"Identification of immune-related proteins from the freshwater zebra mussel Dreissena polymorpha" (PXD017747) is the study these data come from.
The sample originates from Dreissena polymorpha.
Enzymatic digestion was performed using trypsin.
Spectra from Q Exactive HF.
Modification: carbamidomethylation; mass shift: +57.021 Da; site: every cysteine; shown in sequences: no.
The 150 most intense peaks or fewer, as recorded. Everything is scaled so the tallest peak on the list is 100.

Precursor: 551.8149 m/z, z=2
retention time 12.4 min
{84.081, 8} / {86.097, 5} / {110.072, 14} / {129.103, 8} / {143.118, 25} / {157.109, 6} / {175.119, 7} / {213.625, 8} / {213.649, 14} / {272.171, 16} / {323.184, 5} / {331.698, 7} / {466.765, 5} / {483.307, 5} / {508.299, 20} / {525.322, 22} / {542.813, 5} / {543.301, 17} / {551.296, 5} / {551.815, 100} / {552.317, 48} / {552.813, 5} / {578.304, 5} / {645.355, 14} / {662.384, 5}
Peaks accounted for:
175.119	y1
272.171	y2
525.322	y4
662.384	y5
331.698	y5 2+
466.765	y8 2+
578.304	b6
157.109	y1-H2O
508.299	y4-NH3
645.355	y5-NH3
323.184	y5-NH3 2+
143.118	a2
542.813	precursor-H2O 2+
543.301	precursor-NH3 2+
551.815	precursor 2+
86.097	imm L/I
110.072	imm H
552.317	precursor 2+ 13C
Candidate: GINGVHPRPR
Probability correct: 98%
Other possibilities: n/a
Theoretical neutral mass: 1101.6156 Da; Mass error: -0.3 ppm; Share of listed intensity explained: 86%; Protein's organism: Dreissena polymorpha; Measured neutral mass: 1101.615 Da